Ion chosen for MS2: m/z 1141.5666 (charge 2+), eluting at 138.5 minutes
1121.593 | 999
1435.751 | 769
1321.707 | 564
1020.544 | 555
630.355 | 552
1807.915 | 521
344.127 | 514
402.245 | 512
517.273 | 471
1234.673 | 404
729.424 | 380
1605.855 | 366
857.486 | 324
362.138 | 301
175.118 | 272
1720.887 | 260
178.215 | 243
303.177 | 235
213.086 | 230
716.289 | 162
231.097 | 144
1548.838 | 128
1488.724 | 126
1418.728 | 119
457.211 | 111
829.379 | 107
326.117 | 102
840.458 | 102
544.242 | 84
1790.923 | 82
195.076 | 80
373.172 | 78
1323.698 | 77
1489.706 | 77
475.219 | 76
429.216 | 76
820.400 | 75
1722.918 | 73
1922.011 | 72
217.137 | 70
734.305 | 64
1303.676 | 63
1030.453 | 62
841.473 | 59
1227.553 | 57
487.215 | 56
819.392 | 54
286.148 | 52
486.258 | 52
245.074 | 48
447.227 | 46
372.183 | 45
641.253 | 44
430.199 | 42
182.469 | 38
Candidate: ETMLSDGLNSLTYQVLDVQR, probability 0.99
Modifications: none | Formula: C97H160N26O35S | Explained intensity: 85% | Bond coverage: 18 of 19 | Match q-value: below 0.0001 | Precursor neutral mass: 2281.119 Da | Residues the ladder does not order: E1-T2
Annotation:
175.118 y1
303.177 y2
402.245 y3
517.273 y4
630.355 y5
729.424 y6
857.486 y7
1020.544 y8
1121.593 y9
1234.673 y10
1321.707 y11
1435.751 y12
1548.838 y13
1605.855 y14
1720.887 y15
1807.915 y16
231.097 b2
362.138 b3
475.219 b4
734.305 b7
286.148 y2-NH3
840.458 y7-NH3
1418.728 y12-NH3
213.086 b2-H2O
344.127 b3-H2O
457.211 b4-H2O
544.242 b5-H2O
716.289 b7-H2O
829.379 b8-H2O
1030.453 b10-H2O
447.227 a4
373.172 internal LSDG

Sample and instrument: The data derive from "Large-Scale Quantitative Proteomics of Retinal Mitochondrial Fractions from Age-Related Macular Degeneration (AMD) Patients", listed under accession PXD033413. The sample analysed here came from Homo sapiens. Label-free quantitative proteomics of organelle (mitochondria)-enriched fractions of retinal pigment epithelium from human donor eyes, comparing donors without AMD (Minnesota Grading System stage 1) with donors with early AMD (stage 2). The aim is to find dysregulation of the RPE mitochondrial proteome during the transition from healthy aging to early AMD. Recorded for this sample: material: retinal pigment epithelium, organelle-enriched fraction; clinical group: early AMD (Minnesota Grading System stage 2). The digestion used trypsin. Recorded on Orbitrap Fusion Lumos.